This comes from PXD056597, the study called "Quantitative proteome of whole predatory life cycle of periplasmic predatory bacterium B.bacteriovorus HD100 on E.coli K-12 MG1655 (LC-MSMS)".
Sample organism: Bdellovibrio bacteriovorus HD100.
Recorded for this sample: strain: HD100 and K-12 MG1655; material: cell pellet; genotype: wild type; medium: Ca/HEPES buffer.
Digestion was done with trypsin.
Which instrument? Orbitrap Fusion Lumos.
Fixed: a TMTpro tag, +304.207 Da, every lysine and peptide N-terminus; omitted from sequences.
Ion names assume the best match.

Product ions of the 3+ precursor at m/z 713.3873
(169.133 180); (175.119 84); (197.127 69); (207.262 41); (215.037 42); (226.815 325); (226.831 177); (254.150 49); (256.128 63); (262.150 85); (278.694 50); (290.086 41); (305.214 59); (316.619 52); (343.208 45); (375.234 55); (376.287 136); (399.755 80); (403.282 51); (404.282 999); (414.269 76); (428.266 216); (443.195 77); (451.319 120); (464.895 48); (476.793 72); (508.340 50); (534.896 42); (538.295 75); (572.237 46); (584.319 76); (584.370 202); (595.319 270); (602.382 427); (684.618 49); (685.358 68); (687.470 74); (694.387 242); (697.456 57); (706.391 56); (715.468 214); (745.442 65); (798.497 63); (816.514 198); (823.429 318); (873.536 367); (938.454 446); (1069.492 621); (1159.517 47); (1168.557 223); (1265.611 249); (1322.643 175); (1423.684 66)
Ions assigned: y1 = 175.119; y2 = 262.150; y3 = 375.234; y4 = 538.295; y5 = 595.319; y6 = 694.387; y7 = 823.429; y8 = 938.454; y9 = 1069.492; y10 = 1168.557; y11 = 1265.611; y12 = 1322.643; y13 = 1423.684; b1 = 404.282; b3 = 602.382; b4 = 715.468; b5 = 816.514; b6 = 873.536; b3-H2O = 584.370; b4-H2O = 697.456; b5-H2O = 798.497; a1 = 376.287; a4 = 687.470; PV-CO internal = 169.133; PV internal = 197.127; GPV internal = 254.150; TGP internal = 256.128; PVMD internal = 443.195; PVMDE internal = 572.237; cleaved tag = 305.214
Proposed sequence: VPTLTGPVMDEVGYLSR (confidence 99%)
Molecular formula: C89[13C]7H157N21[15N]2O29S; Theoretical neutral mass: 2137.1414 Da; Mass error: -0.6 ppm; Intensity explained: 77%; Cleavages seen: 15 of 16